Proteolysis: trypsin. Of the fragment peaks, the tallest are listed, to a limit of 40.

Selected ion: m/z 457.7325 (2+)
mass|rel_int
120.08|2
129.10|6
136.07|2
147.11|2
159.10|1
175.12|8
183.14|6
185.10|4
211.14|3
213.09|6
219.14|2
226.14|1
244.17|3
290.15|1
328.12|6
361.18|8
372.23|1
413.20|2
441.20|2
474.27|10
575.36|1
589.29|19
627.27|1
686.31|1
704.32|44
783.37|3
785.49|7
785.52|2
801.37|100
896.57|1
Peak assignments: 175.12 is y(1), 211.14 is b(2), 213.09 is int(PD), 290.15 is y(2), 361.18 is y(3), 413.20 is a(4), 441.20 is b(4), 474.27 is y(4), 589.29 is y(5), 686.31 is y(6)-H2O, 704.32 is y(6), 801.37 is y(7)
Peptide: LPDDIADR
P(correct): 99%
Mods: none; Intensity explained: 80%; Backbone bonds with an ion: 7 of 7; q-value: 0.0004; Order taken from the database: none